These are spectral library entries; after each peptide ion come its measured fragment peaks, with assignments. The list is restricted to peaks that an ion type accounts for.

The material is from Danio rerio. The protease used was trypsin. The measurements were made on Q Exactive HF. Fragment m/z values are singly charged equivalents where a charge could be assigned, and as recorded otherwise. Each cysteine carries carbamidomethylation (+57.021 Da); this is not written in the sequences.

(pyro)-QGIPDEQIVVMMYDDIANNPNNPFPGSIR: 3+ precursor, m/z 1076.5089
* mz:242.152 ab:0.04 = internal QI
* mz:288.204 ab:0.05 = y2
* mz:342.130 ab:0.38 = internal PDE
* mz:394.125 ab:0.04 = internal YDD
* mz:432.258 ab:0.05 = y4
* mz:470.189 ab:0.55 = internal PDEQ
* mz:494.226 ab:0.05 = b5
* mz:525.163 ab:0.04 = internal MYDD
* mz:529.311 ab:0.86 = y5
* mz:549.789 ab:0.07 = y10²⁺
* mz:583.273 ab:0.27 = internal PDEQI
* mz:623.271 ab:0.14 = b6
* mz:676.377 ab:0.05 = y6
* mz:682.344 ab:0.25 = internal PDEQIV
* mz:751.327 ab:0.17 = b7
* mz:773.433 ab:0.79 = y7
* mz:864.409 ab:0.48 = b8
* mz:887.480 ab:0.17 = y8
* mz:963.481 ab:0.12 = b9
* mz:1001.509 ab:0.09 = y9
* mz:1062.542 ab:0.10 = b10
* mz:1081.536 ab:0.10 = y10-NH3
* mz:1098.571 ab:1.00 = y10
* mz:1212.614 ab:0.27 = y11
* mz:1309.632 ab:0.07 = y12-NH3
* mz:1326.656 ab:0.28 = y12
* mz:1380.658 ab:0.10 = y13-NH3
* mz:1397.689 ab:0.36 = y13
P(correct): 99%

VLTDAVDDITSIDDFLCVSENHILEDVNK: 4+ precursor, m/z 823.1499
* mz:229.120 ab:0.11 = y4-H2O²⁺
* mz:261.158 ab:0.25 = y2
* mz:288.120 ab:0.11 = internal TDA
* mz:360.226 ab:0.11 = y3
* mz:378.130 ab:0.12 = internal DDF
* mz:429.234 ab:0.13 = b4
* mz:475.253 ab:0.15 = y4
* mz:482.266 ab:0.09 = b5-H2O
* mz:604.292 ab:0.11 = y5
* mz:649.322 ab:0.10 = y11²⁺
* mz:698.856 ab:0.09 = y12²⁺
* mz:778.875 ab:0.47 = y13²⁺
* mz:829.400 ab:0.58 = b8
* mz:908.952 ab:0.19 = y15²⁺
* mz:966.455 ab:0.12 = y16²⁺
* mz:967.514 ab:0.13 = y8
* mz:1080.525 ab:0.25 = y18²⁺
* mz:1124.028 ab:0.16 = y19²⁺
* mz:1174.564 ab:0.20 = y20²⁺
* mz:1193.562 ab:0.10 = y10-NH3
* mz:1297.633 ab:0.61 = y11
* mz:1556.731 ab:0.11 = y13
* mz:1669.826 ab:0.33 = y14
* mz:2046.939 ab:1.00 = y17
P(correct): 99%